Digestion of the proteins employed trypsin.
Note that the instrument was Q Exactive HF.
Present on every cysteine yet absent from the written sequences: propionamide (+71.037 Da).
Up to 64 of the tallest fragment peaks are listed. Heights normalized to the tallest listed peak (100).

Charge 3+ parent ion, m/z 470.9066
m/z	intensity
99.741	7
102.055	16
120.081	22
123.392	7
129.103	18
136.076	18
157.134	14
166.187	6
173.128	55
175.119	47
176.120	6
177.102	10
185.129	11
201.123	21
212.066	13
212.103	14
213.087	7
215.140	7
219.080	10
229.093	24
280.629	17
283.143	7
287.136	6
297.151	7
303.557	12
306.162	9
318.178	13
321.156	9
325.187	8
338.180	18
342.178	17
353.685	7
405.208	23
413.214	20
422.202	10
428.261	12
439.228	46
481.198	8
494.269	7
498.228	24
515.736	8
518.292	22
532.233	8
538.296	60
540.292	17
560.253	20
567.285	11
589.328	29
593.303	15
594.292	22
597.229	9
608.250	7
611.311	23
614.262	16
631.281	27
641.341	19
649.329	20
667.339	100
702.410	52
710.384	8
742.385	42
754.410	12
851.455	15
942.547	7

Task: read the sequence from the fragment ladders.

The precursor m/z of 470.9066 at charge 3+ translates to a neutral mass of 1409.698 Da.

From the C-terminus, the y series, with water plus one proton (19.018) as its origin:
y1 175.119: +156.101 = R
y2 338.180: +163.061 = Y
y3 439.228: +101.048 = T
y4 538.296: +99.068 = V
y5 667.339: +129.043 = E
y7 851.455: +184.116 = a gap consistent with A + L/I
From the last y ion to the whole peptide (MH+): 559.25 = residues not identified by this step

b series read N-terminus first; origin at a proton (1.007):
b2 229.093: +228.086 = a gap consistent with M + P, or N + N
b3 342.178: +113.085 = L/I
b4 413.214: +71.036 = A
b5 560.253: +147.039 = M(+15.99)
b6 631.281: +71.028 = A

b 631.281 plus y 667.339 differs from the neutral mass plus two protons by 113.09 = L/I

The steps fix (228.086 Da)LAM[Oxidation]ALEVTYR, where a mass stands for residues that they leave open. L stands for leucine or isoleucine, which have the same mass.

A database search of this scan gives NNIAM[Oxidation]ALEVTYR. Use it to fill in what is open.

228.086: NN, 228.086 by calculation
Calculated mass 1409.697 Da; observed 1409.698 Da.

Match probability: 0.99
Matched peaks: 102.055 -> imm E, 136.076 -> imm Y, 157.134 -> IA-CO internal, 173.128 -> VT-CO internal, 175.119 -> y1+, 176.120 -> y1+ iso1, 185.129 -> IA internal, 201.123 -> VT internal, 212.066 -> b2-NH3+, 219.080 -> AM[Oxidation] internal, 229.093 -> b2+, 321.156 -> y2-NH3+, 338.180 -> y2+, 342.178 -> b3+, 413.214 -> b4+, 422.202 -> y3-NH3+, 439.228 -> y3+, 538.296 -> y4+, 560.253 -> b5+, 567.285 -> b6-CH4SO+, 614.262 -> b6-NH3+, 631.281 -> b6+, 649.329 -> y5-H2O+, 667.339 -> y5+, 851.455 -> y7+